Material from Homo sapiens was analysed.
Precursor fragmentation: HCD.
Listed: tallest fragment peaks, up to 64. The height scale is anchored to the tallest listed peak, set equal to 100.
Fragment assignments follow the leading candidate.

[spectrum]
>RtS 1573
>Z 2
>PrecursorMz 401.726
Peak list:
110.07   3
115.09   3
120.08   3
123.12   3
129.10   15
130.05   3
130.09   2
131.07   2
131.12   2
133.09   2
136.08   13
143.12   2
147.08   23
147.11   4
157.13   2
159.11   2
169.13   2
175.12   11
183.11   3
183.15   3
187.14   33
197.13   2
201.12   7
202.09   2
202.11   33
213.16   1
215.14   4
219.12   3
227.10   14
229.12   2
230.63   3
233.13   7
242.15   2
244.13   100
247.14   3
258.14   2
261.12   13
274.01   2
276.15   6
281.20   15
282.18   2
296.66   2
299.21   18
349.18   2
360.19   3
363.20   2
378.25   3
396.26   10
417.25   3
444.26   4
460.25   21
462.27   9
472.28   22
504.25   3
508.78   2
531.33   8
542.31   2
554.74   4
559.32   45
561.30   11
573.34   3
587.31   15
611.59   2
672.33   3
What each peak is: y1 175.12, a2 201.12, b2 229.12, y4++ 230.63, y3 363.20, y4 460.25, y5 573.34
First choice: EVLPSTR with an M+1 precursor
Confidence: weak, 50%
Not ruled out: RSVPSEK (very weak, 10%); anything else (weak, 40%)